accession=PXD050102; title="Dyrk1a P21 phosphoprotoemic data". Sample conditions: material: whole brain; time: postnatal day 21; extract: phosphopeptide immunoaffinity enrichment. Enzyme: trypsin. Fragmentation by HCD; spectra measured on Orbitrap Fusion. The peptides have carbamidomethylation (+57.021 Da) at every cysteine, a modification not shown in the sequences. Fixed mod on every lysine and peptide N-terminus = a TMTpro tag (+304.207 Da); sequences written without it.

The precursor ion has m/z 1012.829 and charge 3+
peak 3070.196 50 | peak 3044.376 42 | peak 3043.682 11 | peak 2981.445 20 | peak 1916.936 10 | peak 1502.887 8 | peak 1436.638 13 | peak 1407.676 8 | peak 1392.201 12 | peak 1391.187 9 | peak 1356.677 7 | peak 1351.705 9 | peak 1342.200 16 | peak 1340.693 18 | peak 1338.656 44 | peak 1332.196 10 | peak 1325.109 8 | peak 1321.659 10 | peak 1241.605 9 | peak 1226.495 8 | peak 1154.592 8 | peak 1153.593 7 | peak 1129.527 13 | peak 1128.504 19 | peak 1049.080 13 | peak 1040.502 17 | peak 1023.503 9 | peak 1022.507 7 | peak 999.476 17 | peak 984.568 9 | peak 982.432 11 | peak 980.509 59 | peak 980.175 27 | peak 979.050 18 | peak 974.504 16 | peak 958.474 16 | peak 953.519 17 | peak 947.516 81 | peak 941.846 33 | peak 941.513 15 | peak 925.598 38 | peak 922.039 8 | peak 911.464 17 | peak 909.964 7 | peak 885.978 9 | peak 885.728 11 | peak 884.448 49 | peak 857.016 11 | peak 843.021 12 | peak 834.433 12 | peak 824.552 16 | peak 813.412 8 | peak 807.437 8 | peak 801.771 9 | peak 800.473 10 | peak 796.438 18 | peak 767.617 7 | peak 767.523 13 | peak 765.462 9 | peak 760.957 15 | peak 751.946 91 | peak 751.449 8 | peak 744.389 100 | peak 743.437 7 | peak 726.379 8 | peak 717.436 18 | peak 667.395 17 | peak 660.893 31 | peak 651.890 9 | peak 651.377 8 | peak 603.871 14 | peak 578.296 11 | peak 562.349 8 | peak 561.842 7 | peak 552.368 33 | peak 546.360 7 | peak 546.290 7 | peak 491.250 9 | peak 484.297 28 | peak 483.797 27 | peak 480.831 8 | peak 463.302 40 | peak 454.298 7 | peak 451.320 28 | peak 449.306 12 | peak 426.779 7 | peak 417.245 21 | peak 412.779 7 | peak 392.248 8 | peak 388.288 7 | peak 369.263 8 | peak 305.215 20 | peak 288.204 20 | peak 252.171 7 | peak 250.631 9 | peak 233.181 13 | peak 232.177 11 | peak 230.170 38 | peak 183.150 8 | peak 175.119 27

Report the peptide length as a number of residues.
The peptide has 21 residues.

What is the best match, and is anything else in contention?
  SKTPPSNLS[Phospho]PIEDAS[Phospho]PTEELR | confident, 99%

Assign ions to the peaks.
744.389 y6 | 751.946 b9-H3PO4++ | 980.509 prec-H3PO4+++ iso1 | 884.448 y8-H3PO4 | 1338.656 y12-H3PO4 | 463.302 b3++ | 925.598 b3 | 660.893 b7++ | 175.119 y1 | 980.175 prec-H3PO4+++ | 417.245 y3 | 288.204 y2 | 305.215 whole tag | 979.050 b13-H3PO4++ | 717.436 b8++ | 999.476 y9-H3PO4 | 824.552 b2 | 603.871 b6++ | 1436.638 y12 | 857.016 b11-H3PO4++ | 982.432 y8 | 800.473 b10-H3PO4++ | 651.890 b7-H2O++ | 1241.605 y11-H3PO4 | 813.412 y7-H3PO4 | 1502.887 b9-H3PO4 | 726.379 y6-H2O | 392.248 b1 | 1226.495 y10 | 454.298 b3-H2O++ | 412.779 b2++ | 546.290 y4

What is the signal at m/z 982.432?
m/z: 982.432 | Ion: y8 | Description: the last 8 residues (ASPTEELR), charge 1+

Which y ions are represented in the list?
y1, y2, y3, y4, y6, y8, y10 and y12.

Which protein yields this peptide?
Protein bassoon (Bsn, O88737), residues 1100 to 1120.